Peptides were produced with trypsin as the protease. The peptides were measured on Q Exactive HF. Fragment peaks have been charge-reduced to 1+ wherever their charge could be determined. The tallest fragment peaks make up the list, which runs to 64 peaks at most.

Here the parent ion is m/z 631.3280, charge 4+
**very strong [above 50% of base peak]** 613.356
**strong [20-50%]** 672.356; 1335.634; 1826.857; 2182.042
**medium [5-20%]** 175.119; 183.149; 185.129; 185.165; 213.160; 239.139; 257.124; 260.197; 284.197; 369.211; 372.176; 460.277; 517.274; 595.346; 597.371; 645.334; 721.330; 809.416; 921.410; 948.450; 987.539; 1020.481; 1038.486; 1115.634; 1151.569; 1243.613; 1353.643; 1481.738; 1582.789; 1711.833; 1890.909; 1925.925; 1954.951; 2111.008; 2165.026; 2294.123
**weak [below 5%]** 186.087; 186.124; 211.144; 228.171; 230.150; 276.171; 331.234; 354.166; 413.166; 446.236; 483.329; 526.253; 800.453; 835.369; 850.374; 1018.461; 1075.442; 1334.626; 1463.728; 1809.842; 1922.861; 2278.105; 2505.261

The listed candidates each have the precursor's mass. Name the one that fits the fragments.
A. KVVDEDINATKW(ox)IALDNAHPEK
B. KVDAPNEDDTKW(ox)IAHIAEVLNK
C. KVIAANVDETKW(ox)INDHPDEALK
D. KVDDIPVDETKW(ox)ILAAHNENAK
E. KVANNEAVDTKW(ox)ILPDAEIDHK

Option C. The counts of b and y ions that match are 1 for A, 1 for B, 19 for C, 1 for D and 1 for E.

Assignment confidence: fairly confident, 90%
Ion assignments:
mz,ion
260.20,y2+
331.23,y3+
460.28,y4+
672.36,y6+
809.42,y7+
1038.49,y9+
1151.57,y10+
1353.64,y11+
1481.74,y12+
1582.79,y13+
1711.83,y14+
1826.86,y15+
1925.93,y16+
1020.48,y17++
2111.01,y18+
2182.04,y19+
228.17,b2+
483.33,b5+
597.37,b6+
1335.63,y11-H2O+
1463.73,y12-H2O+
1809.84,y15-NH3+
2165.03,y19-NH3+
2278.11,y20-NH3+
211.14,b2-NH3+
185.13,internal IA
185.17,internal VI-CO
186.09,internal AN
213.16,internal VI
230.15,internal TK
257.12,internal AAN
284.20,internal VIA
413.17,internal PDEA
526.25,internal PDEAL